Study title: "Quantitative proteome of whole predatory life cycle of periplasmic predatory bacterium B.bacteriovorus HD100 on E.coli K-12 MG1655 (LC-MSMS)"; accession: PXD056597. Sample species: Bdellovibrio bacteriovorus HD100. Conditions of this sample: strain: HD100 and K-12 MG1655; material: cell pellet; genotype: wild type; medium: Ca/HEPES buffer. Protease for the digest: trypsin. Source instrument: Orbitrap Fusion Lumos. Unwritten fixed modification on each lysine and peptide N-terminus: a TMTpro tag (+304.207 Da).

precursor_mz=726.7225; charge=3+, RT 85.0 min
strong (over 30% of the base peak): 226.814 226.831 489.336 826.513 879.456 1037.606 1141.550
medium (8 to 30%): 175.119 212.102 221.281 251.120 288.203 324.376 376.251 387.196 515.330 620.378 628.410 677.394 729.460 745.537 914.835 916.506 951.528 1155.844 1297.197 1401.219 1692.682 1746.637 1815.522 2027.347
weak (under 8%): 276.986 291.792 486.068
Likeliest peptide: ALMGSDFDPNPTLGAVLR
Chance of being right: 99%
Modifications: only the fixed ones | Error: -0.9 ppm | Bonds covered: 12 of 17 | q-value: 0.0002 | Precursor neutral mass: 2177.146 Da | Residues whose order the peaks leave open: S5-D6, F7-D8, P9-N10, G14-V16
Peak annotations:
- y8, 826.51
- y10, 1037.61
- b2, 489.34
- b6, 879.46
- b8, 1141.55
- b1, 376.25
- int(PN), 212.10
- b3, 620.38
- y7, 729.46
- y1, 175.12
- y2, 288.20
- y5, 515.33
- y6, 628.41
- b4, 677.39